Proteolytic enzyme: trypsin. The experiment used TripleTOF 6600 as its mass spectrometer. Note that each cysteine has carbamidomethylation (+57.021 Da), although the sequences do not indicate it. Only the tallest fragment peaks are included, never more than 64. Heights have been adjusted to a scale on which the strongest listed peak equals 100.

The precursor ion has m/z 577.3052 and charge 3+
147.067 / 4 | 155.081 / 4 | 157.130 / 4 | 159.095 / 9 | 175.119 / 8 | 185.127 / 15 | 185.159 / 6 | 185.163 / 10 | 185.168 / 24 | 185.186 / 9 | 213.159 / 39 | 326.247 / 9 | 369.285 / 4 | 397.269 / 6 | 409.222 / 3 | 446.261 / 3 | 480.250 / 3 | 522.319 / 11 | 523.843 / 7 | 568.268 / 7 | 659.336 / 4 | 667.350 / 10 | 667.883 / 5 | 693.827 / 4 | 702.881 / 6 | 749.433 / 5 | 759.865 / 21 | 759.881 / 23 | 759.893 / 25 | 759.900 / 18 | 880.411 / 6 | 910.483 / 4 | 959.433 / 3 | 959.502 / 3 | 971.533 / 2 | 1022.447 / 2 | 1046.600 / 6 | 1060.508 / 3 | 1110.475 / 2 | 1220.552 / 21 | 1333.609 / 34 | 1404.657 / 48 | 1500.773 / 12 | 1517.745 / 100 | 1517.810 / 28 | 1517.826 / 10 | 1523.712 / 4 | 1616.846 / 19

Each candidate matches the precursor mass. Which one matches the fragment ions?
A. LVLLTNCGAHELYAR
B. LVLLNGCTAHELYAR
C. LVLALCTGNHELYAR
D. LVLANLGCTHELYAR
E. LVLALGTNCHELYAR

LVLALCTGNHELYAR, listed as C. Count the b and y ions that match: 8 for A, 8 for B, 14 for C, 10 for D and 11 for E.

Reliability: 0.99
Annotation: 175.119 (y1), 185.127 (int(LA)), 185.163 (a2), 213.159 (b2), 326.247 (b3), 369.285 (a4), 397.269 (b4), 409.222 (y3), 480.250 (y8(2+)), 522.319 (y4), 693.827 (y12-18(2+)), 959.502 (y8), 1060.508 (y9), 1220.552 (y10), 1333.609 (y11), 1404.657 (y12), 1500.773 (y13-17), 1517.745 (y13), 1616.846 (y14)